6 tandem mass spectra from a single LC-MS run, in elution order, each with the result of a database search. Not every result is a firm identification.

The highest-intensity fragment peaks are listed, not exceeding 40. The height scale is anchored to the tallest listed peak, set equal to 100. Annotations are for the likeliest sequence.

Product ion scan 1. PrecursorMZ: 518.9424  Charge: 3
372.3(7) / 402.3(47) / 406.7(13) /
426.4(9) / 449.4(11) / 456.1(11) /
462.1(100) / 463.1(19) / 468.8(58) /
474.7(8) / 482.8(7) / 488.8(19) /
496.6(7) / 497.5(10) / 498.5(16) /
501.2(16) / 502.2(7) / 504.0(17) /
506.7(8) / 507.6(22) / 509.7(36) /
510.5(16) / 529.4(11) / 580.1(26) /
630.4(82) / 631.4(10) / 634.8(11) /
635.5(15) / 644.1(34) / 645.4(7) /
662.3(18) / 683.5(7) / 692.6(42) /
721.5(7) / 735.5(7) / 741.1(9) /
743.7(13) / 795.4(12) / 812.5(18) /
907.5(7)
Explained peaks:
mz,ion
402.3,y4
630.4,y6 +DI
743.7,y7 +I
372.3,y7²⁺
501.2,y9²⁺ +KE
529.4,y10²⁺ +G
580.1,y11²⁺ +T
644.1,y12²⁺ +Q
692.6,y13²⁺ +P
462.1,y13³⁺
683.5,b6
812.5,b7 +E
406.7,b7²⁺
497.5,y5-H2O
795.4,b7-NH3
907.5,b8-H2O
631.4,y6 isotope
Hits:
- (cam)-NPQTGKEIDIPASK: 85%
Species: Staphylococcus aureus

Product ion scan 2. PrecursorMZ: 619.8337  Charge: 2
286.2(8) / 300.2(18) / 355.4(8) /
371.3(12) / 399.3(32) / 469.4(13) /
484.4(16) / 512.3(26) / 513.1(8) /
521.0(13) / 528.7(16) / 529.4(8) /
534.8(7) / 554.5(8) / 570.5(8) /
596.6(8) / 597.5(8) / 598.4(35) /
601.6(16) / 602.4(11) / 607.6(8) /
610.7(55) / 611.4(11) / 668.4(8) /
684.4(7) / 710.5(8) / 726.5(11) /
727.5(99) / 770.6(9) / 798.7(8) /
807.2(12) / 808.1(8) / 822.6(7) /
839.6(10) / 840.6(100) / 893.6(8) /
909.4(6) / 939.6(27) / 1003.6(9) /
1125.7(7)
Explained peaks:
mz,ion
355.4,y3 +GLR(+10)
469.4,y4 +N
598.4,y5 +E
727.5,y6 +E
840.6,y7 +I
939.6,y8 +V
534.8,y9²⁺ +E
1125.7,y10 +G
300.2,b3 +LGE
399.3,b4 +V
512.3,b5 +I
770.6,b7 +EE
710.5,y6-NH3
822.6,y7-H2O
554.5,y10-H2O²⁺
371.3,a4
484.4,a5
610.7,prec-H2O²⁺
513.1,b5 isotope
Hits:
- LGEVIEENGLR(+10): 99%
Species: Staphylococcus aureus

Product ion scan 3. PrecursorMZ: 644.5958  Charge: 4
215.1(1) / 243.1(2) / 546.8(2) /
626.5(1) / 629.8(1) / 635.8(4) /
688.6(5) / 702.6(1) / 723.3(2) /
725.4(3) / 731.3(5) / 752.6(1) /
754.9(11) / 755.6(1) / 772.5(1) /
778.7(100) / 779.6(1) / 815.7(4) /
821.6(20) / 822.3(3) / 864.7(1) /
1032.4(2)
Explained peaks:
mz,ion
546.8,y15³⁺
688.6,y18³⁺ +YFD
754.9,y20³⁺ +AQ
778.7,y21³⁺ +A
821.6,y22³⁺ +E
243.1,b2 +IE
Hits:
- IEAAQYFDGK(+8)GEIPR(+10)EDVATVLK(+8): 90%
Species: Staphylococcus aureus

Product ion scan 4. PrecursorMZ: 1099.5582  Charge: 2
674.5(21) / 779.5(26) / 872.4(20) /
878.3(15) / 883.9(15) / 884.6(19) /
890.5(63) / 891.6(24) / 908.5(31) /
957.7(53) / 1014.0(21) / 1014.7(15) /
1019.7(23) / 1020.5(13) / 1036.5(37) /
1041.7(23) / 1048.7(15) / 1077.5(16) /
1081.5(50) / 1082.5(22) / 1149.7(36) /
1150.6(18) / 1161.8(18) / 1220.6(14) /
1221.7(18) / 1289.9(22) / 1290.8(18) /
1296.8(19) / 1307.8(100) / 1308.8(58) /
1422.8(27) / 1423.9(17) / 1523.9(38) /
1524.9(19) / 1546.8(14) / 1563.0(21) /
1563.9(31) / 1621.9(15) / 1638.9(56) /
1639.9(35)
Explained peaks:
mz,ion
779.5,y6
908.5,y7 +E
1036.5,y8 +Q
1149.7,y9 +L
1220.6,y10 +A
1307.8,y11 +S
1422.8,y12 +D
1523.9,y13 +T
1638.9,y14 +D
957.7,y16²⁺ +FK
674.5,b6
890.5,b8 +TD
1048.7,b10 +SA
1161.8,b11 +L
1289.9,b12 +Q
1621.9,y14-NH3
872.4,b8-H2O
891.6,b8 isotope
1150.6,y9 isotope
1308.8,y11 isotope
1423.9,y12 isotope
1524.9,y13 isotope
1639.9,y14 isotope
Hits:
- GIIFKDTDSALQENEELFK as its M+1 isotope: 99%
Species: Staphylococcus aureus

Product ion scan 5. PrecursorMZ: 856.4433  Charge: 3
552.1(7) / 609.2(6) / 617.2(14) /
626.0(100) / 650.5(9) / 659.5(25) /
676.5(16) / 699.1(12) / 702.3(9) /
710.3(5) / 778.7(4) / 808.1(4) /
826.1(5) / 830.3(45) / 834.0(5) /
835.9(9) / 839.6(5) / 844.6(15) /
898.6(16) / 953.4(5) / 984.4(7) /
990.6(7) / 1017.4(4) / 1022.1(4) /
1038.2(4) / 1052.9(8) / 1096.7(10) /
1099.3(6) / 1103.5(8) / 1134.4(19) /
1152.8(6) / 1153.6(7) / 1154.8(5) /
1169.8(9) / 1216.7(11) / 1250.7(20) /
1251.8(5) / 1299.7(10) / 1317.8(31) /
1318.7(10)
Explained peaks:
mz,ion
702.3,y6
898.6,y8 +PV
1096.7,y10 +PT
1153.6,y11 +G
1250.7,y12 +P
626.0,y12²⁺
676.5,y13²⁺ +T
990.6,b7
1103.5,b8 +L
1216.7,b9 +L
1317.8,b10 +T
659.5,b10²⁺
835.9,b14²⁺
1299.7,b10-H2O
650.5,b10-H2O²⁺
699.1,b11-H2O²⁺
1154.8,y11 isotope
1251.8,y12 isotope
1318.7,b10 isotope
Hits:
- (cam)-MYYHQPLLLTPGPTPVPDAIMR: 15%
- MYYH(cam)QPLLLTPGPTPVPDAIMR: 15%
The peaks do not settle the modification site.

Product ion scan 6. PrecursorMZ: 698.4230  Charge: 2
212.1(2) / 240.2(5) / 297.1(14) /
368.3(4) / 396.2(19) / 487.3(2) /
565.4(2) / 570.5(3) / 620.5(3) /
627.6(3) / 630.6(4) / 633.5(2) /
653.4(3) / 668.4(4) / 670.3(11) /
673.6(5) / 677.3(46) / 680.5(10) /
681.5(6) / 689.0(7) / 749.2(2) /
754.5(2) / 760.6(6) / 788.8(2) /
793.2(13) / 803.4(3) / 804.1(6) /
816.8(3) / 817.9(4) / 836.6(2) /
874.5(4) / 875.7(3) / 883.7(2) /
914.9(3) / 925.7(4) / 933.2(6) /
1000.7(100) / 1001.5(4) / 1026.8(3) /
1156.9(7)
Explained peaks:
mz,ion
620.5,y5
1000.7,y9
240.2,b2 +(+26)-NV
297.1,b3 +G
396.2,b4 +V
677.3,b7 +PAL
212.1,a2
368.3,a4
1001.5,y9 isotope
Hits:
- (+26)-NVGVPALVVFLNK: 90%
Species: Staphylococcus aureus

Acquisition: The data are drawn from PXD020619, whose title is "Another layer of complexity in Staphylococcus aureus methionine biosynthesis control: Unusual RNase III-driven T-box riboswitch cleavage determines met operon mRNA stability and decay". Species sampled: Staphylococcus aureus subsp. aureus str. Newman. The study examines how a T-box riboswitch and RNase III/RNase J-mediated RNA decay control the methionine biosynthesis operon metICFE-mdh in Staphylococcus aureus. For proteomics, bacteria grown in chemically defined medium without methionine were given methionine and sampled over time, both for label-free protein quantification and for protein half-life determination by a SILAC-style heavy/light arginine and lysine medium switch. The proteins had been digested by trypsin. Fragmentation used: CID. Fragments were measured at unit resolution, so match them within 0.5 m/z.